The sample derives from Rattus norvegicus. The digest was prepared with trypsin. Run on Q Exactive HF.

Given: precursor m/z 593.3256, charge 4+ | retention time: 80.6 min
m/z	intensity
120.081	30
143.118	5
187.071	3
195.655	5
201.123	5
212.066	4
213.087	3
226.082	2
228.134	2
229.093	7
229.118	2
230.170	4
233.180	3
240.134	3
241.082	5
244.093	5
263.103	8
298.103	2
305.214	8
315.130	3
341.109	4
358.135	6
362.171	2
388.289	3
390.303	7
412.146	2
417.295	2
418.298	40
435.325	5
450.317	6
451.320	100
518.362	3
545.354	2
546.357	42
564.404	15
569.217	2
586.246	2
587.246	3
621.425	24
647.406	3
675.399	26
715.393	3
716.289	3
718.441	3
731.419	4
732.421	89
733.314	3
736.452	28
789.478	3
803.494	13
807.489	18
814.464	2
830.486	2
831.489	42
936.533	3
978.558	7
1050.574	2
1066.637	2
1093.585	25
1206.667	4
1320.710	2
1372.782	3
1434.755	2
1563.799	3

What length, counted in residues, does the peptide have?
The peptide has 16 residues.

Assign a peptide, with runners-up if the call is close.
[TMTpro]-IQEGVFDINNEAN[Deamidated]GIK[TMTpro] [0.99]

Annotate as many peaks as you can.
120.08 is imm F | 187.07 is internal EG | 201.12 is internal DI-28 | 226.08 is internal NE-18 | 228.13 is internal IN | 229.09 is internal NN | 229.12 is internal DI | 244.09 is internal NE | 263.10 is internal FD | 305.21 is whole tag | 315.13 is internal QEG | 358.14 is internal NNE | 362.17 is internal VFD | 390.30 is a1 | 418.30 is b1 | 451.32 is y1 | 518.36 is a2 | 546.36 is b2 | 564.40 is y2 | 621.43 is y3 | 647.41 is a3 | 675.40 is b3 | 715.39 is b4-17 | 718.44 is y4-18 | 732.42 is b4 | 736.45 is y4 | 803.49 is a5 | 807.49 is y5 | 814.46 is b5-17 | 831.49 is b5 | 936.53 is y6 | 978.56 is b6 | 1050.57 is y7 | 1093.59 is b7 | 1206.67 is b8 | 1320.71 is b9 | 1434.76 is b10 | 1563.80 is b11